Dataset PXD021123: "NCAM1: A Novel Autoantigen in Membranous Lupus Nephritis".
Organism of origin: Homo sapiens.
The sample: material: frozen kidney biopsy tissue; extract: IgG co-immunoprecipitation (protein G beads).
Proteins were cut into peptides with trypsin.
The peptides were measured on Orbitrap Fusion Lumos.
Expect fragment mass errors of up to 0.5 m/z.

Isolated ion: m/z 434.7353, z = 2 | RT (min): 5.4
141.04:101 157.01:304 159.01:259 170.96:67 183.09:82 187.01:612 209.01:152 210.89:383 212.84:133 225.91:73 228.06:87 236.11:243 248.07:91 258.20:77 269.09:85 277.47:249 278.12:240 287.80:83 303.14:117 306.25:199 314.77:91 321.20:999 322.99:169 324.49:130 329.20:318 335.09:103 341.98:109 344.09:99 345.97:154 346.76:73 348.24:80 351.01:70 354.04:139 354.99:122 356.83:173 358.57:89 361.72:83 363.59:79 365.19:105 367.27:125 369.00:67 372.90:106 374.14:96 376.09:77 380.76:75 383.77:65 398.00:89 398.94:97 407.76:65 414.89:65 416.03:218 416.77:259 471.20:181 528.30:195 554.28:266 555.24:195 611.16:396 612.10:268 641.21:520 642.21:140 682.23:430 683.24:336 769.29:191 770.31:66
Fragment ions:
mz,ion
157.01,y1-H2O
159.01,a2
187.01,b2
376.09,y6-H2O++
554.28,y4
682.23,y5
769.29,y6
770.31,y6 isotope
Candidate: VSQHEIR [0.65]
Neutral mass: 867.456 Da